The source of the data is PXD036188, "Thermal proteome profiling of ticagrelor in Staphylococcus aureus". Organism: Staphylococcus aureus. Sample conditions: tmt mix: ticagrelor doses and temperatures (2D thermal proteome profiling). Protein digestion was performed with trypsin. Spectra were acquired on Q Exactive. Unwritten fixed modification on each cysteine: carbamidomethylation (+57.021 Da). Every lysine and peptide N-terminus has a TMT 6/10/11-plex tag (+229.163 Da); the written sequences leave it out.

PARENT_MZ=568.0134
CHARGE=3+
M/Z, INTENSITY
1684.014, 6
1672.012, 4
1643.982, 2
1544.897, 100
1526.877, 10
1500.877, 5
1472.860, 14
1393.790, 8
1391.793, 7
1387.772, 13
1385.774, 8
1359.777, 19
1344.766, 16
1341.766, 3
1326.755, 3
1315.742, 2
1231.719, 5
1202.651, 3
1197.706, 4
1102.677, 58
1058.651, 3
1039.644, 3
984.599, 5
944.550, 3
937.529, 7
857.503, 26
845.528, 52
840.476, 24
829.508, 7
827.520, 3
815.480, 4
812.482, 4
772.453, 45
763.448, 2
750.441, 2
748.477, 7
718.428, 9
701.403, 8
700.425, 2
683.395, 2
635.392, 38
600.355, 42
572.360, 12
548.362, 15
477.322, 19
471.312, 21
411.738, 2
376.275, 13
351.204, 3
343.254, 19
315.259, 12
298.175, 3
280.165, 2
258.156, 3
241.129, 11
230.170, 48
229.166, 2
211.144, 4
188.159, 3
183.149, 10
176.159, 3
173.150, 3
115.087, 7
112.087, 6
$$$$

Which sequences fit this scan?
IQETRPLSATK
Posterior probability: 99%

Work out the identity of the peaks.
* 112.087 = imm. R-17
* 183.149 = int. PL-28
* 211.144 = int. PL
* 230.170 = cleaved tag
* 258.156 = int. TR
* 280.165 = int. PLS-18
* 298.175 = int. PLS
* 315.259 = a1
* 343.254 = b1
* 376.275 = y1
* 471.312 = b2
* 477.322 = y2
* 548.362 = y3
* 572.360 = a3
* 600.355 = b3
* 635.392 = y4
* 683.395 = b4-18
* 701.403 = b4
* 748.477 = y5
* 827.520 = y6-18
* 829.508 = a5
* 840.476 = b5-17
* 845.528 = y6
* 857.503 = b5
* 937.529 = b6-17
* 984.599 = y7-17
* 1102.677 = y8
* 1231.719 = y9
* 1326.755 = b10
* 1341.766 = y10-18
* 1359.777 = y10

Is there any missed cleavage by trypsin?
None present.

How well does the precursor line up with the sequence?
That is an error of -0.4 ppm, since the calculated m/z is 568.0136.

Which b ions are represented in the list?
b1, b2, b3, b4, b5 and b10.

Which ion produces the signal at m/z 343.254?
m/z 343.254, ion b1, the first residue (I), charge 1+.